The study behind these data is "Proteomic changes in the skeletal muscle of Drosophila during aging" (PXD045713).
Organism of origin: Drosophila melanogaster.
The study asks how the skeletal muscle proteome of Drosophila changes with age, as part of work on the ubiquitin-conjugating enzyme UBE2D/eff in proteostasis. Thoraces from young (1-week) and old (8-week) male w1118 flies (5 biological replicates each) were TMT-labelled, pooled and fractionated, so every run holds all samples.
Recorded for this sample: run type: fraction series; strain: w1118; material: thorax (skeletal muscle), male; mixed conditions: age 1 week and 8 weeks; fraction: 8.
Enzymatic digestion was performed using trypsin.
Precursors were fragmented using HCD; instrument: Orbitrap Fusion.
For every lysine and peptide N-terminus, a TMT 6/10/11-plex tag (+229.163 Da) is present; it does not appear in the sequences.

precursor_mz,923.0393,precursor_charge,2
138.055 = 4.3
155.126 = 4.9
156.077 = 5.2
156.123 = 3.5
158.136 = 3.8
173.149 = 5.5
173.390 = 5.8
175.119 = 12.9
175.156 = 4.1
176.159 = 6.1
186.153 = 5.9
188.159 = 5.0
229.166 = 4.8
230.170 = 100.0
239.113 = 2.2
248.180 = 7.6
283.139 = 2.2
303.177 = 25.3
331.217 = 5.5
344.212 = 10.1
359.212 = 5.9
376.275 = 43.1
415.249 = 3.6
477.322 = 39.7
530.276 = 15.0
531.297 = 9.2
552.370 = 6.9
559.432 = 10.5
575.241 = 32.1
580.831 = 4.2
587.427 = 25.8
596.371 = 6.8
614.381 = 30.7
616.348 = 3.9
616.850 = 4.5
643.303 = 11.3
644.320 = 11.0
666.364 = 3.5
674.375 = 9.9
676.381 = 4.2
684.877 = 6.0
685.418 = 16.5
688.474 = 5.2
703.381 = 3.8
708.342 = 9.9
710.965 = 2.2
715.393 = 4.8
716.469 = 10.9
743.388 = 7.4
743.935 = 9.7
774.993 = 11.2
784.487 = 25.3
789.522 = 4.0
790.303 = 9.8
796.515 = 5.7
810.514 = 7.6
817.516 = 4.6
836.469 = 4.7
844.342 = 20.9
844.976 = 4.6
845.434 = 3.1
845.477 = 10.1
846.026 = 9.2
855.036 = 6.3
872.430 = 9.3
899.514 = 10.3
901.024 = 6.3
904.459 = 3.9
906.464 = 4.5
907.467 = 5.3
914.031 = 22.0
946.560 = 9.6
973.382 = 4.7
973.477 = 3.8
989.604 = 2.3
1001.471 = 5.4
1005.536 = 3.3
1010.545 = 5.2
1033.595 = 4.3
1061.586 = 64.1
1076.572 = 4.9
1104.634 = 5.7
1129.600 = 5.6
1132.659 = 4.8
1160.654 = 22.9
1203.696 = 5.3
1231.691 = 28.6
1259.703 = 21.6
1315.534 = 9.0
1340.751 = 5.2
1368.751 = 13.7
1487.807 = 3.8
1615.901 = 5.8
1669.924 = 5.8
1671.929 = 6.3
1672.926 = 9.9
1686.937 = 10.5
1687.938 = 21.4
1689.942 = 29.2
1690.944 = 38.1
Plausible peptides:
1. EKTEDVAHTK (0.99)
Modifications: only the fixed ones
Calculated monoisotopic mass: 1844.0612 Da
Bond coverage: 9 of 9
From protein: Isocitrate dehydrogenase (NAD(+)) 3 non-catalytic subunit gamma, isoform A (Idh3g, Q8MT18)
Organism: Drosophila melanogaster
Fragment assignments: 230.170 -> tag ion, 331.217 -> a1, 359.212 -> b1, 376.275 -> y1, 477.322 -> y2, 531.297 -> b5^2, 580.831 -> b6^2, 596.371 -> y3-18, 614.381 -> y3, 616.348 -> b7^2, 616.850 -> b7^2 isotope, 684.877 -> b8^2, 685.418 -> y4, 688.474 -> a2, 703.381 -> KTED internal, 716.469 -> b2, 743.935 -> y9^2, 784.487 -> y5, 789.522 -> a3, 817.516 -> b3, 899.514 -> y6, 914.031 -> precursor-18^2, 946.560 -> b4, 1010.545 -> y7-18, 1033.595 -> a5, 1061.586 -> b5, 1129.600 -> y8, 1132.659 -> a6, 1160.654 -> b6, 1203.696 -> a7, 1231.691 -> b7, 1340.751 -> a8, 1368.751 -> b8